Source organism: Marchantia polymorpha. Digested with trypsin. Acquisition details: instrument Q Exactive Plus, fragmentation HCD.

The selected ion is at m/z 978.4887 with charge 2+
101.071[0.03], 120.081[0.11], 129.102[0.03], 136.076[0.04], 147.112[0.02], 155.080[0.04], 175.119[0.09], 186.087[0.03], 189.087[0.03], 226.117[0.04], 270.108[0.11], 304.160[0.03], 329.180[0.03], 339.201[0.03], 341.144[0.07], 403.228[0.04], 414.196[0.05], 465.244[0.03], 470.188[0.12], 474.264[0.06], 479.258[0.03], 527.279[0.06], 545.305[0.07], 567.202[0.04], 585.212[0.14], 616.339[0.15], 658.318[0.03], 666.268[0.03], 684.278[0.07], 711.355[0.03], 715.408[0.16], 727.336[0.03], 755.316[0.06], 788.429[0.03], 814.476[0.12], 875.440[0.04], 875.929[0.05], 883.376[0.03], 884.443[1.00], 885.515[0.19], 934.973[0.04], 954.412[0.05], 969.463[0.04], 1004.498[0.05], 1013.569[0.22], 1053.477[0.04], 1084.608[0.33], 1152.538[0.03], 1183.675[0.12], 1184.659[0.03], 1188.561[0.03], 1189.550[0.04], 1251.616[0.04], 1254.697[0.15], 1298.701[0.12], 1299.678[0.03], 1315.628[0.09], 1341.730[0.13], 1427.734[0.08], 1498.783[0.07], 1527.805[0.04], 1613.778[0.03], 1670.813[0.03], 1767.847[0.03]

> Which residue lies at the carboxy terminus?
R, arginine.

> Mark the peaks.
175.12  y1
304.16  y2
403.23  y3
474.26  y4
545.31  y5
616.34  y6
715.41  y7
814.48  y8
885.52  y9
1013.57  y10
1084.61  y11
1183.68  y12
1298.70  y13
1427.73  y14
1498.78  y15
884.44  y18++
934.97  y19++
189.09  b2
875.44  y18-H2O++
875.93  y18-NH3++
155.08  PG internal
270.11  PGD internal
341.14  PGDA internal
414.20  DVAQ internal
470.19  PGDAE internal
585.21  PGDAED internal
101.07  Q immonium

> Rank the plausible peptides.
STPGDAEDVAQAVVAAAVER
Certainty: confident